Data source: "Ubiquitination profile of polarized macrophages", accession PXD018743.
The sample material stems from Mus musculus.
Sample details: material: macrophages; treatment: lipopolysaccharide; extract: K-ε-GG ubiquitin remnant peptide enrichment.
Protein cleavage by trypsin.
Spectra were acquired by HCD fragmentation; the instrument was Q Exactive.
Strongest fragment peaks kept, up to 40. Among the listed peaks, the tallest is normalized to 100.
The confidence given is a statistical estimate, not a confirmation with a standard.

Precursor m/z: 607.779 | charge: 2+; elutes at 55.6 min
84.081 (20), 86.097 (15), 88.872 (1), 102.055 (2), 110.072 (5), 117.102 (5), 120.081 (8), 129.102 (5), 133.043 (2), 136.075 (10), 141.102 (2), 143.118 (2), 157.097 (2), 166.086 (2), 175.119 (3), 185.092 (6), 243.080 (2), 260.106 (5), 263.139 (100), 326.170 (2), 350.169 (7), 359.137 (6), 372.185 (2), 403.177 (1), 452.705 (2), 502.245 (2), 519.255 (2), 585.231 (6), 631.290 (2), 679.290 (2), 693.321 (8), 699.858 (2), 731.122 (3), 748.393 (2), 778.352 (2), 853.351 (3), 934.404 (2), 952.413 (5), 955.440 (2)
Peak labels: y(1) 166.086, y(2) 263.139, y(3) 350.169, y(7) 955.440, b(2) 260.106, b(3) 502.245, b(4) 631.290, b(5) 778.352, b(7) 952.413, b(7)-H2O 934.404, int. SP-CO 157.097, int. SP 185.092, int. K[+114.0429]E 372.185, int. C[+57.0215]K[+114.0429] 403.177, int. K[+114.0429]EF 519.255, int. C[+57.0215]K[+114.0429]EF 679.290, immonium E 102.055, immonium F 120.081, immonium C(cam) 133.043
Rank 1: VC[+57.0215]K[+114.0429]EFSSPF
Estimated probability: 0.99
Alternative assignments: none
Molecular formula: C54H79N13O17S | Calculated monoisotopic mass: 1213.5438 Da | Intensity explained: 60% | Bond coverage: 7 of 8 | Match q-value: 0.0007